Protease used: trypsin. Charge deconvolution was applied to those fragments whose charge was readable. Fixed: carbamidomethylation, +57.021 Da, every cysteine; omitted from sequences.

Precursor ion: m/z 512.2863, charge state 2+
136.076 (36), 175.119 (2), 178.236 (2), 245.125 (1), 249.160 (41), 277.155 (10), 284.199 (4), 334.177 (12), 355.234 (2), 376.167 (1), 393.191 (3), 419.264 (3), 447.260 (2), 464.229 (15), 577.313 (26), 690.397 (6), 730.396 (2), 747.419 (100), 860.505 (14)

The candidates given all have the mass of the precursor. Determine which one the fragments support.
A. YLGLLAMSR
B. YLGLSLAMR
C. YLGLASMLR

Answer: A
b and y ions with a match: 10 for A, 8 for B and 8 for C.

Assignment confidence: 99%
What each peak is: 136.076 immonium Y | 175.119 y1 | 245.125 y2-NH3 | 249.160 a2 | 277.155 b2 | 284.199 int LGL | 334.177 b3 | 355.234 int GLLA | 376.167 y3-NH3 | 393.191 y3 | 419.264 a4 | 447.260 b4 | 464.229 y4 | 577.313 y5 | 690.397 y6 | 730.396 y7-NH3 | 747.419 y7 | 860.505 y8